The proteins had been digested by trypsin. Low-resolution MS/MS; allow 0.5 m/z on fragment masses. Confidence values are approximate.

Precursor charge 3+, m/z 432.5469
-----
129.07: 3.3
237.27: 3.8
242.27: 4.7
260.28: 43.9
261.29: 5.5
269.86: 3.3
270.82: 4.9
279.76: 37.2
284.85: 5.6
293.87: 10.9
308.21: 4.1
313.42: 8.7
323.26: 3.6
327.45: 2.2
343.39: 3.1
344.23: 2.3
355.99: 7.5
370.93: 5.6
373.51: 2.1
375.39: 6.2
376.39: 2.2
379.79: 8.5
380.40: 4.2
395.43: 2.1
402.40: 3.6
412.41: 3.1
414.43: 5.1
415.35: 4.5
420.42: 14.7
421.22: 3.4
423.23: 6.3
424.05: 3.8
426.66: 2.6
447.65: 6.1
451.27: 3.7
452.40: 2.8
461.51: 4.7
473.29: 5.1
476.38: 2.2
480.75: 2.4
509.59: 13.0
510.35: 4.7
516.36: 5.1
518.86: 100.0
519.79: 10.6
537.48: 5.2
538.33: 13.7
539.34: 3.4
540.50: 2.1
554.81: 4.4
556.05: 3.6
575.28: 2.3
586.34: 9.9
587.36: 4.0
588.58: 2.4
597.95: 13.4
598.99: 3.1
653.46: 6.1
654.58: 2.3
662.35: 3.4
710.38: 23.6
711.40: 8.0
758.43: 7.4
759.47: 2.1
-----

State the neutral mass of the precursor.
1294.619 Da, which is the difference m/z − 1.00728 multiplied by 3.

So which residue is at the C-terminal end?
Lysine (K)

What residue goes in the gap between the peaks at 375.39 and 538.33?
The gap equals 162.94 and corresponds to tyrosine (Y), which has a residue mass of 163.06.

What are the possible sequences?
* TYHALGDYDIK (confident, 99%)

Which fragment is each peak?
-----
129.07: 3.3 unassigned
237.27: 3.8 unassigned
242.27: 4.7 y2-H2O+
260.28: 43.9 y2+
261.29: 5.5 unassigned
269.86: 3.3 unassigned
270.82: 4.9 unassigned
279.76: 37.2 unassigned
284.85: 5.6 unassigned
293.87: 10.9 b5++
308.21: 4.1 unassigned
313.42: 8.7 b6-H2O++
323.26: 3.6 unassigned
327.45: 2.2 unassigned
343.39: 3.1 unassigned
344.23: 2.3 unassigned
355.99: 7.5 unassigned
370.93: 5.6 unassigned
373.51: 2.1 unassigned
375.39: 6.2 y3+
376.39: 2.2 y3+ 13C
379.79: 8.5 b7++
380.40: 4.2 unassigned
395.43: 2.1 unassigned
402.40: 3.6 unassigned
412.41: 3.1 unassigned
414.43: 5.1 unassigned
415.35: 4.5 unassigned
420.42: 14.7 unassigned
421.22: 3.4 unassigned
423.23: 6.3 unassigned
424.05: 3.8 unassigned
426.66: 2.6 unassigned
447.65: 6.1 unassigned
451.27: 3.7 unassigned
452.40: 2.8 unassigned
461.51: 4.7 unassigned
473.29: 5.1 b4+
476.38: 2.2 unassigned
480.75: 2.4 unassigned
509.59: 13.0 unassigned
510.35: 4.7 unassigned
516.36: 5.1 y9++
518.86: 100.0 b9++
519.79: 10.6 unassigned
537.48: 5.2 unassigned
538.33: 13.7 y4+
539.34: 3.4 y4+ 13C
540.50: 2.1 unassigned
554.81: 4.4 unassigned
556.05: 3.6 unassigned
575.28: 2.3 unassigned
586.34: 9.9 b5+
587.36: 4.0 b5+ 13C
588.58: 2.4 unassigned
597.95: 13.4 y10++
598.99: 3.1 unassigned
653.46: 6.1 y5+
654.58: 2.3 y5+ 13C
662.35: 3.4 unassigned
710.38: 23.6 y6+
711.40: 8.0 y6+ 13C
758.43: 7.4 b7+
759.47: 2.1 b7+ 13C
-----

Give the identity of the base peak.
Peak at m/z 518.86, assigned b9++: the first 9 residues (TYHALGDYD), charge 2+.

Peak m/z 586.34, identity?
That peak, m/z 586.34, is b5+: the first 5 residues (TYHAL), charge 1+.

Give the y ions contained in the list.
y2, y3, y4, y5, y6, y9 and y10.

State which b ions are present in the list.
b4, b5, b7 and b9.